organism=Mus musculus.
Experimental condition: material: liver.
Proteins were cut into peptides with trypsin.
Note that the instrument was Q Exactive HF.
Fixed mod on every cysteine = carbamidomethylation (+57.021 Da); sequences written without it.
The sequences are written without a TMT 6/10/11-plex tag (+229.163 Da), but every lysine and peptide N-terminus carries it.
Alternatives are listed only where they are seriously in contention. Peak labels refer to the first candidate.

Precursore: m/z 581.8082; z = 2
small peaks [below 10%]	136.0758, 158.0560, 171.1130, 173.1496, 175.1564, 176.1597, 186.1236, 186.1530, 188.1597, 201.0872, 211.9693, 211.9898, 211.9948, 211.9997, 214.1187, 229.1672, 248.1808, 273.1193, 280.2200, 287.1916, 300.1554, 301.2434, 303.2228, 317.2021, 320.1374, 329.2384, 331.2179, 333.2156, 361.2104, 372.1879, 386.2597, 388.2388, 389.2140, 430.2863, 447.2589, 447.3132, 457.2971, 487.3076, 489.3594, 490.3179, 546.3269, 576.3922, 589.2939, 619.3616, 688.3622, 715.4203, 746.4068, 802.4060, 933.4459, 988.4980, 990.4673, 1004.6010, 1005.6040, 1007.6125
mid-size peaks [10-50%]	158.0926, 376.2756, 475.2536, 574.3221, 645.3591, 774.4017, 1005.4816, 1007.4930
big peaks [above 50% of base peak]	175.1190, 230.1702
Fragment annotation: 175.1190 = y1, 389.2140 = y3, 589.2939 = y5, 688.3622 = y6, 802.4060 = y7, 361.2104 = b1, 475.2536 = b2, 574.3221 = b3, 645.3591 = b4, 774.4017 = b5, 988.4980 = b7, 158.0926 = y1-17, 273.1193 = y2-17, 372.1879 = y3-17, 333.2156 = a1, 447.2589 = a2, 546.3269 = a3, 746.4068 = a5, 300.1554 = VAE internal, 230.1702 = cleaved tag
Peptide candidates: {"MNVAEVDR": "confident"}
Mass error: +0.3 ppm
Explained intensity: 57%
Backbone bonds with an ion: 6 of 7
Precursor neutral mass: 1161.602 Da